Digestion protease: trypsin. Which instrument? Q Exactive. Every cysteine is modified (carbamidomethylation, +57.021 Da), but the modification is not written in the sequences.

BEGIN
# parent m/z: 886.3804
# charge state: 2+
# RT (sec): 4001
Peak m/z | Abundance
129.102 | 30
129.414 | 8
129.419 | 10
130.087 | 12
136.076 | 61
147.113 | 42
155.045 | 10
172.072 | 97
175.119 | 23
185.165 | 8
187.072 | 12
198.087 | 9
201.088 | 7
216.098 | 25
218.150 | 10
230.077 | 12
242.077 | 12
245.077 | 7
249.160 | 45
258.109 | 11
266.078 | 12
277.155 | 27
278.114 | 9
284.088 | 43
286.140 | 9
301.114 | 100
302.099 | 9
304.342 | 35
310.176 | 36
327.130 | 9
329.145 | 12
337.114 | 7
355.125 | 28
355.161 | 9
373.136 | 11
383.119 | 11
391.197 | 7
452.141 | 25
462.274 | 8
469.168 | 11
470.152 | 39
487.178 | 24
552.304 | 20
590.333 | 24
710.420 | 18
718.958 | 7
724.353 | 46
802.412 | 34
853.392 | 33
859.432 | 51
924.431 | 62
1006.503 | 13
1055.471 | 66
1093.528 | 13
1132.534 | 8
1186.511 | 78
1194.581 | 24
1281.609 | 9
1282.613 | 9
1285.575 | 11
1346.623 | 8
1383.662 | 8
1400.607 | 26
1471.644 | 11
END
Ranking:
  NGEADVMMAEGDEIYK, 99%
PTMs: none
Molecular formula: C73H114N18O29S2
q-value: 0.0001
Measured neutral mass: 1770.746 Da
Stretches of unproven order: N1-G2, G11-D12, E13-I14
What each peak is:
y(1)	147.113
y(2)	310.176
y(4)	552.304
y(6)	724.353
y(7)	853.392
y(8)	924.431
y(9)	1055.471
y(10)	1186.511
y(11)	1285.575
y(12)	1400.607
y(13)	1471.644
b(2)	172.072
b(3)	301.114
b(5)	487.178
y(1)-H2O	129.102
y(1)-NH3	130.087
b(2)-NH3	155.045
b(3)-NH3	284.088
b(4)-NH3	355.125
b(5)-H2O	469.168
b(5)-NH3	470.152
GE internal	187.072
EA internal	201.088
DE internal	245.077
GEA internal	258.109
ADV internal	286.140
EGD internal	302.099
GEAD internal	373.136
imm Y	136.076
Probable second peptide in the scan: LYNTSTSFGPDGAMLAK [z=2] - y(2) 218.150, b(2) 277.155, b(3) 391.197, y(4) 462.274, y(6) 590.333, y(8) 802.412, y(9) 859.432, y(10) 1006.503, y(11) 1093.528, y(12) 1194.581, y(13) 1281.609